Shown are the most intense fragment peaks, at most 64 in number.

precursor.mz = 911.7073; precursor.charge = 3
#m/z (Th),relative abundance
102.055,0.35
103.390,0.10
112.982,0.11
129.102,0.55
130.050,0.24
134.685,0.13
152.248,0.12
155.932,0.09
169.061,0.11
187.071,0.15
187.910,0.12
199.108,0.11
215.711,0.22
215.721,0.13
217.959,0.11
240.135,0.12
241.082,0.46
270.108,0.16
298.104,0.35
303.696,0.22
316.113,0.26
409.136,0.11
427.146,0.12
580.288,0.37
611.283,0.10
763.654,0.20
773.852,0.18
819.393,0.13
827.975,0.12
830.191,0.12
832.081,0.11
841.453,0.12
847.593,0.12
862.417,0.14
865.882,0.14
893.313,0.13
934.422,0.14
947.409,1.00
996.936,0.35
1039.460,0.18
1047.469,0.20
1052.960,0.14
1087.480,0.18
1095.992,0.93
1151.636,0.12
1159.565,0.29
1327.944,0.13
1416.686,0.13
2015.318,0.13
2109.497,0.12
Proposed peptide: EGEEPTVYS[Phospho]DEEEPKDESARKND (confidence 99%)
Mods: phosphorylation on S9; Formula: C108H166N29O52P; Calculated mass: 2732.0974 Da; Share of listed intensity explained: 50%; Cleavages seen: 6 of 22; Protein match: Membrane-associated progesterone receptor component 1 (PGRMC1, O00264); Protein's organism: Homo sapiens; Precursor neutral mass: 2732.100 Da
Peak annotations: a1 = 102.055 | b2-H2O = 169.061 | b2 = 187.071 | internal PT = 199.108 | b3-H2O = 298.104 | b3 = 316.113 | b4-H2O = 427.146 | y10^2 = 580.288 | y13^2 = 773.852 | y7 = 819.393 | y15-H3PO4^2 = 865.882 | y8 = 934.422 | y16-H3PO4^2 = 947.409 | y17-H3PO4^2 = 996.936 | y18-H3PO4^2 = 1047.469 | y19-H3PO4^2 = 1095.992 | y10 = 1159.565

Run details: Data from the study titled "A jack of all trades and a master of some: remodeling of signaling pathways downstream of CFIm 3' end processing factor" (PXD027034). The material is from Homo sapiens. The sample: material: cultured cells (cell line). The mass spectrometer was Q Exactive HF.